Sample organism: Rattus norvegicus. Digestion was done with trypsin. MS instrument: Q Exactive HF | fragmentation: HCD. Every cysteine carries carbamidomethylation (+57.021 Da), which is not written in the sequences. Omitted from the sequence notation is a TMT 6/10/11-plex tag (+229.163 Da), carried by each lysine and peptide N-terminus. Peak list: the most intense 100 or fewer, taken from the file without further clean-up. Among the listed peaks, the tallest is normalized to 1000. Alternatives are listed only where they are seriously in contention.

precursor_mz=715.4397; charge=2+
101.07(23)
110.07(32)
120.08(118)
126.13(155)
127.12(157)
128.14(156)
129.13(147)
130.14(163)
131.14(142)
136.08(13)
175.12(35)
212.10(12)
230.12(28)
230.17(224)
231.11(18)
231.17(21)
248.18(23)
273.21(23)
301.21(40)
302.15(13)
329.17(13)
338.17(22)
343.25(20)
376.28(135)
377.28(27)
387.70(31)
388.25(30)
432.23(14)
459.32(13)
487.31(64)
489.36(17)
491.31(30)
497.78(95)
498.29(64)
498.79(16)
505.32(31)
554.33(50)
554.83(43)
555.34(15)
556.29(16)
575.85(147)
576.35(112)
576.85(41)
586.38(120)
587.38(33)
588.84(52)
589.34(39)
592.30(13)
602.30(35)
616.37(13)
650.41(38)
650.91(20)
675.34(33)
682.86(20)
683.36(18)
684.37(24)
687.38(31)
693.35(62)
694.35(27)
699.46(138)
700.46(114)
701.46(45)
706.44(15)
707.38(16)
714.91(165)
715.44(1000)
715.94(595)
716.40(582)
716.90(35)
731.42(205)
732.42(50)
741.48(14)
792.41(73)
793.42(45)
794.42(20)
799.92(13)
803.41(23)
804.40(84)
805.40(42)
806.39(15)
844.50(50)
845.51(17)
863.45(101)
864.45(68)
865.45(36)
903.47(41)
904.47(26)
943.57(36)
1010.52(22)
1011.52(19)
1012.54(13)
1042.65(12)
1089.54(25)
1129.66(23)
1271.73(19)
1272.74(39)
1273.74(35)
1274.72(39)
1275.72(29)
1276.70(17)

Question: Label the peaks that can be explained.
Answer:
376.28 y1
505.32 y2
731.42 y4
844.50 y5
943.57 y6
1042.65 y7
1129.66 y8
301.21 b1
487.31 b3
586.38 b4
699.46 b5
273.21 a1
459.32 a3
706.44 precursor-H2O²⁺
715.44 precursor²⁺
230.17 cleaved tag
126.13 tag reporter
127.12 tag reporter
128.14 tag reporter
129.13 tag reporter
130.14 tag reporter
131.14 tag reporter
231.17 cleaved tag M+1
377.28 y1 M+1
587.38 b4 M+1
700.46 b5 M+1
701.46 b5 M+2
715.94 precursor²⁺ M+1
732.42 y4 M+1
845.51 y5 M+1

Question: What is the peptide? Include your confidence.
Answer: ASVVIPEEK
Conf.: high

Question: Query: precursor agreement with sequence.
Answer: The calculated m/z is 715.4370, so the error is +3.8 ppm.

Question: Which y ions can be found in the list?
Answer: y1, y2, y4, y5, y6, y7 and y8.

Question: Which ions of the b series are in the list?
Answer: b1, b3, b4 and b5.

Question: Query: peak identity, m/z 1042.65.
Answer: The ion y7 gives the peak at m/z 1042.65; it corresponds to the last 7 residues (VVIPEEK), charge 1+.